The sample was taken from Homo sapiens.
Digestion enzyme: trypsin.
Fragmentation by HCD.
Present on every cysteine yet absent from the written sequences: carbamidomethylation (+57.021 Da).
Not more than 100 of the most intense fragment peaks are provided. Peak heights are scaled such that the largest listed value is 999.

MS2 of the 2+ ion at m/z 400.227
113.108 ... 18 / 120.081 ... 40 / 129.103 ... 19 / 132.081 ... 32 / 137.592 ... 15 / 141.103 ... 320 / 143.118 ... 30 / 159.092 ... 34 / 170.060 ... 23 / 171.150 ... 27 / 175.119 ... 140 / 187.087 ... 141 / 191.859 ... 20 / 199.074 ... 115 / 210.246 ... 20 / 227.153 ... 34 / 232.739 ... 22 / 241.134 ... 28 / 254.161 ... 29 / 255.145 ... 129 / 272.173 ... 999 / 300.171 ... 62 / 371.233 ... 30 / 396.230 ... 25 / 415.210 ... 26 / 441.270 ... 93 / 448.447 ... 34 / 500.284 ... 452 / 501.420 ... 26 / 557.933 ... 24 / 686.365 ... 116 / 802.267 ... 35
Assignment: LWVEPR
Confidence: 90%
Mods: none
Monoisotopic mass: 798.4388 Da
Intensity explained: 62%
Bond coverage: 4 of 5
Source protein: Bifunctional polynucleotide phosphatase/kinase (PNKP, Q96T60)
Location: 505-510
Neutral mass: 798.439 Da
Stretches of unproven order: V3-E4
Interpreted peaks: 175.119 [y1]; 272.173 [y2]; 500.284 [y4]; 686.365 [y5]; 300.171 [b2]; 254.161 [y2-H2O]; 255.145 [y2-NH3]; 159.092 [imm. W]